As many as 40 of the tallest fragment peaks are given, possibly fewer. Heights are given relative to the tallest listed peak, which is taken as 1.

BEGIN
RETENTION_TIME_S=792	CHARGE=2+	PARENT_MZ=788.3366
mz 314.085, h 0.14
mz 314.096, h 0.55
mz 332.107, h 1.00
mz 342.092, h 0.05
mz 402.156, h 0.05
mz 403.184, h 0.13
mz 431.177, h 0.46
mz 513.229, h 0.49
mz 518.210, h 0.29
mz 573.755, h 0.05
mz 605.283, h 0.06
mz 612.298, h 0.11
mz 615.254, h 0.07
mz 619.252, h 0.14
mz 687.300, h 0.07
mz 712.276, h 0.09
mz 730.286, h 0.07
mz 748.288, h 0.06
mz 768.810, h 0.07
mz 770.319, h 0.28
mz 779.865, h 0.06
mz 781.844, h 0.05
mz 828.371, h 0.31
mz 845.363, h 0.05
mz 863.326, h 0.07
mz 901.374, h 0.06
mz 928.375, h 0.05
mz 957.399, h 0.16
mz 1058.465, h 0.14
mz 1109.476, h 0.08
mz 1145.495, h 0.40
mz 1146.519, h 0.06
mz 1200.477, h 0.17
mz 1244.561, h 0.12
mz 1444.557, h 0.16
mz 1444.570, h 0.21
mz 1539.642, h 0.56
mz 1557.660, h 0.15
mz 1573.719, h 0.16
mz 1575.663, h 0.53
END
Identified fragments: 513.229: y4, 612.298: y5, 828.371: y7, 1058.465: y9, 1145.495: y10, 1244.561: y11, 687.300: y12^2, 332.107: b3, 431.177: b4, 518.210: b5, 619.252: b6, 748.288: b7, 863.326: b8, 1444.570: b13, 314.096: b3-H2O, 730.286: b7-H2O, 403.184: a4, 1575.663: prec
Best candidate: DSEVSTEDTVHDEL
Est. probability: 99%
Modifications: none | Formula: C63H98N16O31 | Monoisotopic mass: 1574.6584 Da | Mass error: +0.2 ppm | Explained intensity: 66% | Bond coverage: 10 of 13 | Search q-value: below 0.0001 | Protein: Protein disulfide-isomerase EUG1 (EUG1, P32474) | Measured neutral mass: 1574.659 Da

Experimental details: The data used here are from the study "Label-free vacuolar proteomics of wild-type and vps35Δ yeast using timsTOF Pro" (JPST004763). The sample material stems from Saccharomyces cerevisiae. Enzyme used for proteolysis: trypsin. The instrument in this experiment was timsTOF Pro.